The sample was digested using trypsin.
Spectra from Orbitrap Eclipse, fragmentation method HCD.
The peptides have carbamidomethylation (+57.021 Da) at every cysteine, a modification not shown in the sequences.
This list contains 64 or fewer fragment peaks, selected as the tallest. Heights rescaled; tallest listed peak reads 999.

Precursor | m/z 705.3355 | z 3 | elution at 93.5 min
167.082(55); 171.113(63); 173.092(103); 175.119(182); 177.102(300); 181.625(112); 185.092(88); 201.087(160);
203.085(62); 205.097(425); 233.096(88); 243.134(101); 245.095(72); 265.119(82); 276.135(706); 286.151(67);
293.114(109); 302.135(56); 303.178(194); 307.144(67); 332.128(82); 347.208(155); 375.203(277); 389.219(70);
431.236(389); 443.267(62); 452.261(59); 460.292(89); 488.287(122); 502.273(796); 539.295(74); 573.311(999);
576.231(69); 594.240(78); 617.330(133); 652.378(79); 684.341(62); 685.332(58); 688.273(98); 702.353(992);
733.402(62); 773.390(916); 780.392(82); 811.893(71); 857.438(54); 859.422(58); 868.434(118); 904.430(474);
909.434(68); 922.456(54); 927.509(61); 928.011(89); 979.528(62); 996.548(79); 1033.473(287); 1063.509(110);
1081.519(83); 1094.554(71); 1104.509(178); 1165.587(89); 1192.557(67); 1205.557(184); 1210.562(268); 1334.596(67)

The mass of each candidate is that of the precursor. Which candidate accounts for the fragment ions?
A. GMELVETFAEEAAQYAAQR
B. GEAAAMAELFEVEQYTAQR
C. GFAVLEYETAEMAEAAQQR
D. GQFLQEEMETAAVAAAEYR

C, peptide GFAVLEYETAEMAEAAQQR.

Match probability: 99%
Ion assignments: 171.11 int(AV); 173.09 int(TA); 175.12 y1; 177.10 a2; 201.09 int(AE); 203.09 int(MA); 205.10 b2; 243.13 int(LE); 265.12 int(EY-CO); 276.14 b3; 286.15 y2-NH3; 293.11 int(EY); 302.14 int(ETA); 303.18 y2; 332.13 int(AEM); 347.21 a4; 375.20 b4; 431.24 y3; 460.29 a5; 488.29 b5; 502.27 y4; 573.31 y5; 617.33 b6; 684.34 y6-H2O; 685.33 y6-NH3; 702.35 y6; 773.39 y7; 780.39 b7; 904.43 y8; 909.43 b8; 1033.47 y9; 1063.51 b10-H2O; 1081.52 b10; 1104.51 y10; 1192.56 b11-H2O; 1205.56 y11; 1210.56 b11; 1334.60 y12